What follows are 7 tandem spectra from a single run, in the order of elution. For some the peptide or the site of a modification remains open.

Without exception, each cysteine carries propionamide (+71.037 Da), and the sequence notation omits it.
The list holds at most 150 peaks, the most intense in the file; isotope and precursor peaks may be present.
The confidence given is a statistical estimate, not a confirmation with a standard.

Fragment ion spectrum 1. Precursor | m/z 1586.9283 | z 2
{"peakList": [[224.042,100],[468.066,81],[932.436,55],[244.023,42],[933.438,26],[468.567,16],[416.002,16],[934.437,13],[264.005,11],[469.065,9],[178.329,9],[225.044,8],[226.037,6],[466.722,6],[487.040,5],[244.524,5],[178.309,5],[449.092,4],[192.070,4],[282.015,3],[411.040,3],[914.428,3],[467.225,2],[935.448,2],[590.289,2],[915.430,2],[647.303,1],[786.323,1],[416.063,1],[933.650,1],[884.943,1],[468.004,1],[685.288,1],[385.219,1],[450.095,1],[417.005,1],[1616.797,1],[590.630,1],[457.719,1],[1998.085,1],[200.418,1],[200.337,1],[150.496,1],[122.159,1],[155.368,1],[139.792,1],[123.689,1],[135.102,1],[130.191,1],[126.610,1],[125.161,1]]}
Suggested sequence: no peptide assigned

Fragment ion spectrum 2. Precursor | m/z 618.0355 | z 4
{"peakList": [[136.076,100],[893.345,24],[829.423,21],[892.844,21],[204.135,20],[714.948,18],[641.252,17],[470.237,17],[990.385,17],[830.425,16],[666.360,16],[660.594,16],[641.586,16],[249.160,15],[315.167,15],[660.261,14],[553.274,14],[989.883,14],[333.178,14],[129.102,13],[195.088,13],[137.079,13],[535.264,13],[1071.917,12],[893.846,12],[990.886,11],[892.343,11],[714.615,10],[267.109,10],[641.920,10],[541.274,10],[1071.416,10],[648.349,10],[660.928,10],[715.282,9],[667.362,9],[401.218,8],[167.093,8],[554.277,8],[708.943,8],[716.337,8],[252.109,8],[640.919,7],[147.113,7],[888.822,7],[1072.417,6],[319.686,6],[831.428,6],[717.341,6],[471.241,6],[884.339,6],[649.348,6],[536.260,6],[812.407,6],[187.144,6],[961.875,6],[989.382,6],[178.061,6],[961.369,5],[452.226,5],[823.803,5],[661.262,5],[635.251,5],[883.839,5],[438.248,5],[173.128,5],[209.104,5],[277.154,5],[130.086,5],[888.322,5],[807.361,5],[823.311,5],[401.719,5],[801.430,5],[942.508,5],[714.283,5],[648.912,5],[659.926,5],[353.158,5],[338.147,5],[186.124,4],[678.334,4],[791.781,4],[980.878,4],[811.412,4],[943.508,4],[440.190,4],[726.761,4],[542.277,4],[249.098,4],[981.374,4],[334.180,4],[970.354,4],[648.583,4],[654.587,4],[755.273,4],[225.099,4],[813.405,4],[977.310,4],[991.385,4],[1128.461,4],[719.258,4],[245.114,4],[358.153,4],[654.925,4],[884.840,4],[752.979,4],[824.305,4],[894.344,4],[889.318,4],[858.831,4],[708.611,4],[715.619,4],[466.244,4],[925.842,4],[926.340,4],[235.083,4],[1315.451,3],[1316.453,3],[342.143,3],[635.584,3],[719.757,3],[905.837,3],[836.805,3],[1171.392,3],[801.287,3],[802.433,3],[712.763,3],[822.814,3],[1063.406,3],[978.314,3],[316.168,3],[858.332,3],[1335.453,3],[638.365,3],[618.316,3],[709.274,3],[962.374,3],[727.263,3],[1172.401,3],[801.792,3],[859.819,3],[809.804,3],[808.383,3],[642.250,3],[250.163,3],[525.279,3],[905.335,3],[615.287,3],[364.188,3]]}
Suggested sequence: unknown

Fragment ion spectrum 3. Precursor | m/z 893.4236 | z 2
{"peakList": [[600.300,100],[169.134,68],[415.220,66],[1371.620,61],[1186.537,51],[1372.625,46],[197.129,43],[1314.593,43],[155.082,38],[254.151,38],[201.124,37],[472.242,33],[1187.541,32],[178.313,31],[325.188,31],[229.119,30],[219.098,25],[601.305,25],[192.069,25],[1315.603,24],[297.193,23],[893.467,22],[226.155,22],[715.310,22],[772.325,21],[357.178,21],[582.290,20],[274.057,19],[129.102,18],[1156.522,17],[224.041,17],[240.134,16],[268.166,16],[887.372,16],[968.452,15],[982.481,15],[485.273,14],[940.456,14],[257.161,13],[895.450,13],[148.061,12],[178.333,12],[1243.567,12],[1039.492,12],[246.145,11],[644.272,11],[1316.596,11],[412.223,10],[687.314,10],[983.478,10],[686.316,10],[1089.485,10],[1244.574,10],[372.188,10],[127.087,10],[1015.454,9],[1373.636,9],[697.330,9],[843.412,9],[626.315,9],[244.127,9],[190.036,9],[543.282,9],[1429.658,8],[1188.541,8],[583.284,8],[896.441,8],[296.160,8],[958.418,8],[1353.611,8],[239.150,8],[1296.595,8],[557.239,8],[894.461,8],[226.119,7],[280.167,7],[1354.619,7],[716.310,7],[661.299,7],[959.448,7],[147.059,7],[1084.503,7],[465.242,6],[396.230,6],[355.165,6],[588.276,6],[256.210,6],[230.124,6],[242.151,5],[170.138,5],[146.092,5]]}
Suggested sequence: unknown

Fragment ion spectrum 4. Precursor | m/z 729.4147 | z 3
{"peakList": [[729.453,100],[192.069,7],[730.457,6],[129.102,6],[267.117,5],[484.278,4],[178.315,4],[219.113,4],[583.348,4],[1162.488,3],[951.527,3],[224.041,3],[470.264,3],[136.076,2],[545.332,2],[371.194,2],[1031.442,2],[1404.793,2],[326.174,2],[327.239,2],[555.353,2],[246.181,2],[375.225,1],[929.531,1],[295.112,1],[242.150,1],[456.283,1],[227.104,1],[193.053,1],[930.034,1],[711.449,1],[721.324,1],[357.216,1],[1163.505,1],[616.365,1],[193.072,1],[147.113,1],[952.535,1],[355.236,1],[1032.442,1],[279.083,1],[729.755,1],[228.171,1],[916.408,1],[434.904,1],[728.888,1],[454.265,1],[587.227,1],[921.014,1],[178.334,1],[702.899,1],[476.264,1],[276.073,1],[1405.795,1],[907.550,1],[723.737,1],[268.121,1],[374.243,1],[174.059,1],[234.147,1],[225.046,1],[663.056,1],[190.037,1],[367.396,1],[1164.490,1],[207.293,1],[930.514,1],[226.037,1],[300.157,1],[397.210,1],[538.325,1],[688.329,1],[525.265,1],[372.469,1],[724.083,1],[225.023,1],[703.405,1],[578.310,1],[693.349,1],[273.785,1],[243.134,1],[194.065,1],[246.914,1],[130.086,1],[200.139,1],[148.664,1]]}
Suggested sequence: no peptide assigned

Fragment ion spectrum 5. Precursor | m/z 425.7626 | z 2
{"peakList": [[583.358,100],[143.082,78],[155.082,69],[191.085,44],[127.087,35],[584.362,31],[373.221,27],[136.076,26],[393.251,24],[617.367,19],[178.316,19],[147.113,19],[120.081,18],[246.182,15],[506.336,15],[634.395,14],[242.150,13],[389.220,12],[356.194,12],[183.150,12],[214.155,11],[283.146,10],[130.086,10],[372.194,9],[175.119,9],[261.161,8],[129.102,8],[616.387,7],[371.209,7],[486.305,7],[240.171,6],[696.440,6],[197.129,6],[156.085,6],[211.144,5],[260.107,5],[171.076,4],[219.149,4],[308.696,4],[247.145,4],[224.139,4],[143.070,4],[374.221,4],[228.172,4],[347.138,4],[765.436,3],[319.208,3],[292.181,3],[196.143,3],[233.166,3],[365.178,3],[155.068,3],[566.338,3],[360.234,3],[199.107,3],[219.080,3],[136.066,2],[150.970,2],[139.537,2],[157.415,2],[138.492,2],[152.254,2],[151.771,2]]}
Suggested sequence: GPIPLPTR
P(correct): 80%
Annotated peaks:
583.36	y5
155.08	b2
127.09	a2
584.36	y5 isotope
373.22	y3
356.19	y3-NH3
175.12	y1
486.31	y4
240.17	a3
696.44	y6
156.09	b2 isotope
374.22	y3 isotope
292.18	y5²⁺
566.34	y5-NH3

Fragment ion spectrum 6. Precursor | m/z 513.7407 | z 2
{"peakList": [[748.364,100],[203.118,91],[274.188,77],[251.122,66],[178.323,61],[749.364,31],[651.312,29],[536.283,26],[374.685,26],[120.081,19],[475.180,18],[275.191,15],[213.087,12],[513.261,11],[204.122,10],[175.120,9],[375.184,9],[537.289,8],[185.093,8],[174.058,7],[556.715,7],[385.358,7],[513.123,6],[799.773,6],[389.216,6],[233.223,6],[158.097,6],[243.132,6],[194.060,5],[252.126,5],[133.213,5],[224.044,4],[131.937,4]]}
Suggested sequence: FMPDFDVR
P(correct): 99%
Mods: none
Theoretical neutral mass: 1025.4641 Da
Precursor error: +2.7 ppm
Order taken from the database: F1-M2
Annotated peaks:
748.36	y6
274.19	y2
251.12	a2
749.36	y6 isotope
651.31	y5
536.28	y4
374.69	y6²⁺
120.08	F immonium
275.19	y2 isotope
213.09	PD internal
175.12	y1
375.18	y6²⁺ isotope
537.29	y4 isotope
185.09	PD-CO internal
389.22	y3
252.13	a2 isotope

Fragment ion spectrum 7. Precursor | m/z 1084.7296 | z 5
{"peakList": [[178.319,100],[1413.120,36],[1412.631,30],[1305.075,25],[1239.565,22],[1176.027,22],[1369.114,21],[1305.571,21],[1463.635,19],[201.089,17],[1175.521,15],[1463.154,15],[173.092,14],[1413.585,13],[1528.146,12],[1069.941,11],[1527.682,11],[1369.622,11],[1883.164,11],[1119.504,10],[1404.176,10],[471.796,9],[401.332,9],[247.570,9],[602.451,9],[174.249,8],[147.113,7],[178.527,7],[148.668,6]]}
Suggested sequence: no peptide assigned

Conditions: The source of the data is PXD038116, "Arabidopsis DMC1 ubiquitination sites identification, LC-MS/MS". Recorded for this sample: organism: Arabidopsis thaliana; material: recombinant DMC1 protein purified from Escherichia coli; treatment: in vitro ubiquitination assay. The digestion used trypsin. Measurements were performed with Orbitrap Fusion Lumos as the instrument.